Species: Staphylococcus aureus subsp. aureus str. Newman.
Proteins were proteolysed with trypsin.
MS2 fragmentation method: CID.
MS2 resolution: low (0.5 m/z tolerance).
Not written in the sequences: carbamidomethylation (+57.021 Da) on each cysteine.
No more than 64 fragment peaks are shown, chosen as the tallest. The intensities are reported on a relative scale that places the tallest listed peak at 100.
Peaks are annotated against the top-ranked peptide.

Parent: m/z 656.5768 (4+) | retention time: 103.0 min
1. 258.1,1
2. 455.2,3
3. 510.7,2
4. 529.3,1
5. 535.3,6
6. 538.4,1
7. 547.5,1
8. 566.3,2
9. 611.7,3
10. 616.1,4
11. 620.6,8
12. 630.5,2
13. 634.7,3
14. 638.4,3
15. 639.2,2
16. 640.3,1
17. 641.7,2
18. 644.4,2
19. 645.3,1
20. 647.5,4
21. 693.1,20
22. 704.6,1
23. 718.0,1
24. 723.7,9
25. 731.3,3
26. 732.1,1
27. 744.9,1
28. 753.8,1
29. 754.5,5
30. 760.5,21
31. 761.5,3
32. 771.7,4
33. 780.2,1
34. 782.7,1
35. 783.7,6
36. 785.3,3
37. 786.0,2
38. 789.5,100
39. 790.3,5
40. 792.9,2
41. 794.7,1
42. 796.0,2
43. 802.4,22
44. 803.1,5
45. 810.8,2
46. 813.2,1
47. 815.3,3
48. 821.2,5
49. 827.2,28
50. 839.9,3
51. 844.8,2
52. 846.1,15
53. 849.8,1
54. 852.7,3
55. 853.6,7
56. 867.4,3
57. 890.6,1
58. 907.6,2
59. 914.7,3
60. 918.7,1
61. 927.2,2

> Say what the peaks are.
y6 (754.5), y12++ (785.3), y14++ +EE (914.7), y18+++ (760.5), y19+++ +S (789.5), y20+++ +L (827.2), y21+++ +G (846.1), b15++ (867.4)

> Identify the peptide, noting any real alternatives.
  SGLSSDLK[Label:13C(6)15N(2)]EEWDQYSK[Label:13C(6)15N(2)]EELVEK[Label:13C(6)15N(2)] 99%

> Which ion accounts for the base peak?
The ion observed at m/z 789.5 is y19+++. It represents the last 19 residues (SSDLKEEWDQYSKEELVEK), charge 3+.